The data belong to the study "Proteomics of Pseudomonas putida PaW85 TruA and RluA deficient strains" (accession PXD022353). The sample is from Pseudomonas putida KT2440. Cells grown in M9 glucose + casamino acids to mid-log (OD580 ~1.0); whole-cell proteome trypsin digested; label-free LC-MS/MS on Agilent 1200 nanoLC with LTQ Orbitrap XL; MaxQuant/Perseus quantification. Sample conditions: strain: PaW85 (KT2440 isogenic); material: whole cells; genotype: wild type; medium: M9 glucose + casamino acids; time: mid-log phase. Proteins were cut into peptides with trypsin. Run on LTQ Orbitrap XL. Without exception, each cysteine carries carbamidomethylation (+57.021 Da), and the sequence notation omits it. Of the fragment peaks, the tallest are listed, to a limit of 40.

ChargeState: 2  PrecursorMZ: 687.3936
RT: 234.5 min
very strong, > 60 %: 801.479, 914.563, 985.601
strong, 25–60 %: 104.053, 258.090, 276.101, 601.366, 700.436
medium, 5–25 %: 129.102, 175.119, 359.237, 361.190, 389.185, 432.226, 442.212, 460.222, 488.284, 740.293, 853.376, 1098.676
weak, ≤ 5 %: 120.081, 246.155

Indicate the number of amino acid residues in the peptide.
Its length is 13 residues.

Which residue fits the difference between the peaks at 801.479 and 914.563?
The spacing comes out at 113.084. That corresponds to leucine or isoleucine (L/I), residue mass 113.084.

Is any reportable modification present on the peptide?
None to report.

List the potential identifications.
  GSMLAITVLELAR (99%)

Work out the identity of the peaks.
immonium M at 104.053, y1 at 175.119, y2 at 246.155, b3-H2O at 258.090, b3 at 276.101, y3 at 359.237, a4 at 361.190, b4 at 389.185, a5 at 432.226, b5-H2O at 442.212, b5 at 460.222, y4 at 488.284, y5 at 601.366, y6 at 700.436, y7 at 801.479, y8 at 914.563, y9 at 985.601, y10 at 1098.676

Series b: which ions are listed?
b3, b4 and b5.